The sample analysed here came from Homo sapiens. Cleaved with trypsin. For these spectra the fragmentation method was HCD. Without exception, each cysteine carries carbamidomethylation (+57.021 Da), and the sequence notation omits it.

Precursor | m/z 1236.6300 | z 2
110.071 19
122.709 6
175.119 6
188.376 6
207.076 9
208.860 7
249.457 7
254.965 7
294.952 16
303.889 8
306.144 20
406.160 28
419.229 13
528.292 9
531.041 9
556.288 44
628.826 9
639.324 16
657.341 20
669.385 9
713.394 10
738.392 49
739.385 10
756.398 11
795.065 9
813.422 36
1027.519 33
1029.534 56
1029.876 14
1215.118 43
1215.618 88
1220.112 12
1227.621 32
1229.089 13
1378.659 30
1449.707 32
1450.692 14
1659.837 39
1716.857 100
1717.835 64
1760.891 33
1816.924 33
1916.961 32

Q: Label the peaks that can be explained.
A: 175.119 is y1 | 1029.534 is y10 | 1378.659 is y13 | 1449.707 is y14 | 1659.837 is y16 | 1716.857 is y17 | 1916.961 is y19 | 1027.519 is y20^2 | 207.076 is b1 | 306.144 is b2 | 419.229 is b3 | 556.288 is b4 | 657.341 is b5 | 756.398 is b6 | 813.422 is b7 | 639.324 is b5-H2O | 738.392 is b6-H2O | 528.292 is a4 | 1227.621 is p-H2O^2 | 110.071 is immonium H

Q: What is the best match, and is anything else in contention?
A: [Carbamyl]-YVIHTVGPIAYGEPSASQAAELR
ID confidence: firm